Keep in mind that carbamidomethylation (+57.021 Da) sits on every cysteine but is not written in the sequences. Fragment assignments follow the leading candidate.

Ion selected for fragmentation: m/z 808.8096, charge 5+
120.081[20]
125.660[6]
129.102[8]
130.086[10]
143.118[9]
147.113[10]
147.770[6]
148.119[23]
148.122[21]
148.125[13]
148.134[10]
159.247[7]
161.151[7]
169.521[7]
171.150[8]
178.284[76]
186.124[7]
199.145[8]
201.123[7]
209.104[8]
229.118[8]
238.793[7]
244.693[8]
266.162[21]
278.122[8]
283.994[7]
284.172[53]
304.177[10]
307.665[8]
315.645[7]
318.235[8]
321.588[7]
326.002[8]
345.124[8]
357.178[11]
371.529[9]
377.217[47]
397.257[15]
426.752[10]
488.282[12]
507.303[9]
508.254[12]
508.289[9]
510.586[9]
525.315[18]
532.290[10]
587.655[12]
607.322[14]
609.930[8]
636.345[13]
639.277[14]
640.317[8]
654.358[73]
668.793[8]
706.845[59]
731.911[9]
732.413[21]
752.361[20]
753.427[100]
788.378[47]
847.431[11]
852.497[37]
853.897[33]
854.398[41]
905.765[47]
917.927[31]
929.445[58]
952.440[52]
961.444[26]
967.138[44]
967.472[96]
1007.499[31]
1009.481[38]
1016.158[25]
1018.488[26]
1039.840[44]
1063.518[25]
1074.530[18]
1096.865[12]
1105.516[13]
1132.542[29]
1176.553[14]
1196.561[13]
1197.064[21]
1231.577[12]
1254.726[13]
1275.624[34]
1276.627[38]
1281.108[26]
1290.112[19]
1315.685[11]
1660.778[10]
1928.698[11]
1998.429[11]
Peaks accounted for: 147.11 -> y1, 284.17 -> y2, 397.26 -> y3, 525.32 -> y4, 654.36 -> y5, 753.43 -> y6, 377.22 -> y6^2, 852.50 -> y7, 426.75 -> y7^2, 1254.73 -> y11, 731.91 -> y13^2, 488.28 -> y13^3, 304.18 -> b2, 532.29 -> b4, 847.43 -> b7, 1105.52 -> b9, 1176.55 -> b10, 1275.62 -> b11, 706.85 -> b12^2, 788.38 -> b13^2, 853.90 -> b14^2, 917.93 -> b15^2, 961.44 -> b16^2, 1074.53 -> b18^2, 1196.56 -> b20^2, 905.77 -> b23^3, 929.45 -> b24^3, 967.14 -> b25^3, 1016.16 -> b26^3, 1039.84 -> b27^3, 1063.52 -> b28^3, 129.10 -> y1-H2O, 130.09 -> y1-NH3, 266.16 -> y2-H2O, 507.30 -> y4-H2O, 508.29 -> y4-NH3, 636.35 -> y5-H2O, 952.44 -> b16-H2O^2, 1281.11 -> b22-NH3^2, 171.15 -> VV-CO internal, 199.15 -> VV internal, 201.12 -> LS internal, 209.10 -> HA internal, 229.12 -> LD internal, 357.18 -> VEQ internal, 508.25 -> EQIH internal, 120.08 -> F immonium, 854.40 -> b14^2 iso1, 967.47 -> b25^3 iso1, 1197.06 -> b20^2 iso1, 1276.63 -> b11 iso1
Best hit: FRLDLSDEEAVHYMQSLIDESVHALFAAVVEQIHK (very strong, 99%)
Mass error: -0.8 ppm
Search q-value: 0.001
Protein's organism: Homo sapiens
Observed mass: 4039.012 Da

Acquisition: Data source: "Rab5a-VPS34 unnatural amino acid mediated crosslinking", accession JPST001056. Species of origin: Homo sapiens. Recorded for this sample: material: SDS-PAGE gel band of crosslinked product (~126 kDa); treatment: crosslinking with Rab5a(Q79L)-GTP carrying BrCO6K at position 84; crosslinking partner: VPS34 alone. Digested with trypsin. Spectrometer: Orbitrap Fusion Lumos.